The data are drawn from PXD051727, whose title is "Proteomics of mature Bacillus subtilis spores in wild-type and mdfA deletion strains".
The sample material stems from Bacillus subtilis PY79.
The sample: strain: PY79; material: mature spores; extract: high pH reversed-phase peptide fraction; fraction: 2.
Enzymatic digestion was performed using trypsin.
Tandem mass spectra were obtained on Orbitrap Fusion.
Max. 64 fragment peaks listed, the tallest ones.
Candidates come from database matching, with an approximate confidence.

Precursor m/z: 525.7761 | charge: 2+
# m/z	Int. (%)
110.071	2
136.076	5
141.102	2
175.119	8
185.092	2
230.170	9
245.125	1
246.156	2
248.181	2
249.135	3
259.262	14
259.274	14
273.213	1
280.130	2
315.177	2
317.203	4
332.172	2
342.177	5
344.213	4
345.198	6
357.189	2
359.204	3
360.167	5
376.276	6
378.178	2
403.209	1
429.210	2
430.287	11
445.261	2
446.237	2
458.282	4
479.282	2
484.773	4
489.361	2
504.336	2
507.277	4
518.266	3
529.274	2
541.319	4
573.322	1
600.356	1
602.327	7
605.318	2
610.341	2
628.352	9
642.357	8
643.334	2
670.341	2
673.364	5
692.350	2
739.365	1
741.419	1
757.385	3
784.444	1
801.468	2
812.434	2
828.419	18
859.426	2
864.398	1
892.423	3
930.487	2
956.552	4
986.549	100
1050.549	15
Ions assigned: y1 +R (175.119), y3 +PS (359.204), y4 +S (446.237), b1 +[TMT6plex]-D (345.198), b2 +I (458.282), b3 +M[Oxidation] (605.318), b4 +S (692.350), y2-NH3 (245.125), y3-NH3 (342.177), y4-NH3 (429.210), y5-CH4SO (529.274), y6-CH4SO (642.357), b3-CH4SO (541.319), b4-CH4SO (628.352), b6-CH4SO (812.434), a1 (317.203), a2 (430.287), parent (1050.549), tag ion (230.170)
Sequences that fit:
- [TMT6plex]-DIM[Oxidation]SPSR, probability 0.90
Modified residues: a TMT 6/10/11-plex tag on the N-terminus and oxidation on M3
Molecular formula: C40[13C]4H76N11[15N]O15S
Calculated mass: 1049.5378 Da
Error: -0.2 ppm
Share of listed intensity explained: 28%
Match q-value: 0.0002
Organism: Bacillus subtilis
Precursor neutral mass: 1049.538 Da
Order not shown by the fragments: P5-S6